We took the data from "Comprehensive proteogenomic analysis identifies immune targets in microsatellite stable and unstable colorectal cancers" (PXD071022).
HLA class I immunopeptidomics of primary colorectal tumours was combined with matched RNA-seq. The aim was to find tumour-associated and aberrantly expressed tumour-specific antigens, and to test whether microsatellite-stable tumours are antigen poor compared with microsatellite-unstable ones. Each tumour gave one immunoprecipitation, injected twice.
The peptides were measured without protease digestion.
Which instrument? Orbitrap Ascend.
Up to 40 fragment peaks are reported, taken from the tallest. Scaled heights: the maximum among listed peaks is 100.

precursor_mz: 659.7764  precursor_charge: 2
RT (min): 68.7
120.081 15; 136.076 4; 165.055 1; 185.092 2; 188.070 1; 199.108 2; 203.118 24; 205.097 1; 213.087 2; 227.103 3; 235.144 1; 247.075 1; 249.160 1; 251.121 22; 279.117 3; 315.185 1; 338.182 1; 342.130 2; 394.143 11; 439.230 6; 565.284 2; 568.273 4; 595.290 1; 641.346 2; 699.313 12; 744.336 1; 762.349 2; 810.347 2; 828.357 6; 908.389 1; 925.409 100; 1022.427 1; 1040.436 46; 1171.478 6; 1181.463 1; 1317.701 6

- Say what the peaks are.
  y7 (925.409) | y8 (1040.436) | a2 (251.121) | F immonium (120.081) | y5 (699.313) | b3 (394.143) | y6 (828.357) | y3 (439.230) | y9 (1171.478) | y4 (568.273) | Y immonium (136.076) | b2 (279.117) | int(PE) (227.103) | int(DP-CO) (185.092) | y6-H2O (810.347) | int(DP) (213.087) | int(DPE) (342.130) | int(PE-CO) (199.108) | int(MD) (247.075) | y8-H2O (1022.427) | int(PEMETR) (744.336) | y2 (338.182) | y7-NH3 (908.389)

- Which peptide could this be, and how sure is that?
  FMDPEMETRY
Est. probability: 99%

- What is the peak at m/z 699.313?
  For m/z 699.313, the assignment is y5: the last 5 residues (METRY), charge 1+.